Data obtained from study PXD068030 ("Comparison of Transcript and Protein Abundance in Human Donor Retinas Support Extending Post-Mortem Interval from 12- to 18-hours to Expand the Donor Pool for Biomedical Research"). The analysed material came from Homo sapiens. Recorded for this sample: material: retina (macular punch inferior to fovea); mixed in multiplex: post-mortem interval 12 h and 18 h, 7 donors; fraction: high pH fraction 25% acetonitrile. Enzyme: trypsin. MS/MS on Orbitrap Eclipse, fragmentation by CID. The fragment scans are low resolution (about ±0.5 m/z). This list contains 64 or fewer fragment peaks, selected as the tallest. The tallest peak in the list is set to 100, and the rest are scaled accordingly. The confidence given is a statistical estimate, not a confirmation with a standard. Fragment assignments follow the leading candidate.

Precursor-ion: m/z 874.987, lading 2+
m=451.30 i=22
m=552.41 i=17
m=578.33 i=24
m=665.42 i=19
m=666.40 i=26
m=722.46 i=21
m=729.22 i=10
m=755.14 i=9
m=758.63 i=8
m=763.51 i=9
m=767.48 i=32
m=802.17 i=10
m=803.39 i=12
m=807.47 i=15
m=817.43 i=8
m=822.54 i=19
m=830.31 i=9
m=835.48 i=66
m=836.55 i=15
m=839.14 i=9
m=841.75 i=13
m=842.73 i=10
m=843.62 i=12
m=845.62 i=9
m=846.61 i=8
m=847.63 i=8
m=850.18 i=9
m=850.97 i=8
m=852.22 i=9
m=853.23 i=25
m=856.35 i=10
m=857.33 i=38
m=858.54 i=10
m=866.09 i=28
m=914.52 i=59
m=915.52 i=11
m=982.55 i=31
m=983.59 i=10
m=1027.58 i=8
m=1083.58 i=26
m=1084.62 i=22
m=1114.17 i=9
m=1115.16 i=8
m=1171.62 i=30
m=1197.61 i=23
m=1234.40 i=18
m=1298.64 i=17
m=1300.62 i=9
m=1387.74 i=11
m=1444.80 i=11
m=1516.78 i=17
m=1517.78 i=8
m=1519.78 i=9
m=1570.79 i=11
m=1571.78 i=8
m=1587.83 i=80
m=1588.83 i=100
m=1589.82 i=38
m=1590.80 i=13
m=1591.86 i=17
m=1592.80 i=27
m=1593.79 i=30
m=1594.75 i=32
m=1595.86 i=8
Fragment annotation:
451.30 → y1
552.41 → y2
666.40 → y3
767.48 → y4
914.52 → y5
1027.58 → y6
1084.62 → y7
1171.62 → y8
1300.62 → y9
1387.74 → y10
578.33 → b3
665.42 → b4
722.46 → b5
835.48 → b6
982.55 → b7
1083.58 → b8
1197.61 → b9
1298.64 → b10
817.43 → b6-H2O
807.47 → a6
866.09 → p-H2O++
836.55 → b6 isotope
915.52 → y5 isotope
983.59 → b7 isotope
Shortlist:
1. [TMTpro]-GSESGIFTNTK[TMTpro], 0.99
Molecular formula: C64[13C]14H127N15[15N]4O25
Theoretical neutral mass: 1747.9602 Da
Bond coverage: 10 of 10
Species: Homo sapiens